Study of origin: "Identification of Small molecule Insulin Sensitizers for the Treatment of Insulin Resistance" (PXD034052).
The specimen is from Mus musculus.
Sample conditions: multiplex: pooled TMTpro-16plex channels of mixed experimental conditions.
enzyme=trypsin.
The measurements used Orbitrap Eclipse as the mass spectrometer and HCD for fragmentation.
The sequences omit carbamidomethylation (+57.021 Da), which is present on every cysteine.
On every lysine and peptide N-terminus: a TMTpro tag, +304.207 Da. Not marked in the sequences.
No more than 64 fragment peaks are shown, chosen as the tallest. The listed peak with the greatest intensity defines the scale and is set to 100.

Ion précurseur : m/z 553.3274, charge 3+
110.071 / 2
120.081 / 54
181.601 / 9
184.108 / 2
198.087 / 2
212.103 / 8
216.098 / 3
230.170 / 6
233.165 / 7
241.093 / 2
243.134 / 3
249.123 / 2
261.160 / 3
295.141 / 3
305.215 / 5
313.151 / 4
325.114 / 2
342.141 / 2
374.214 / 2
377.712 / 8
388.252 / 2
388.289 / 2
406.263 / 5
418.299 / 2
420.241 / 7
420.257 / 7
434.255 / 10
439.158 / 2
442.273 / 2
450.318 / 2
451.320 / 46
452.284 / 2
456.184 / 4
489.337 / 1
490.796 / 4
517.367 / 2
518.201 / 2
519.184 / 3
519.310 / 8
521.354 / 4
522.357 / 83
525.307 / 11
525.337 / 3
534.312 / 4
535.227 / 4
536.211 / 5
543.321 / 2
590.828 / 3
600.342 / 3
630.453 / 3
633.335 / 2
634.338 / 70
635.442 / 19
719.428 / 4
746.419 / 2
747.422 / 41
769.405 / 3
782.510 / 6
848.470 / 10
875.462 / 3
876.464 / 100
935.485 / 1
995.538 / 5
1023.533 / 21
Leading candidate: DVDLEFLAK
Confidence: 0.99
Monoisotopic mass: 1656.9584 Da | Mass error: +1.2 ppm | Backbone bonds with an ion: 8 of 8 | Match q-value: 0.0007 | Protein match: Transitional endoplasmic reticulum ATPase (Vcp, Q01853) | Protein positions: 669-677 | Taxon: Mus musculus | Observed mass: 1656.960 Da
Labelled peaks: 876.464 -> b5 | 522.357 -> y2 | 634.338 -> b3 | 120.081 -> immonium F | 451.320 -> y1 | 747.422 -> b4 | 1023.533 -> b6 | 635.442 -> y3 | 848.470 -> a5 | 519.310 -> b2 | 420.241 -> b1 | 233.165 -> internal-FL-CO | 782.510 -> y4 | 995.538 -> a6 | 305.215 -> intact tag | 719.428 -> a4 | 261.160 -> internal-FL | 243.134 -> internal-LE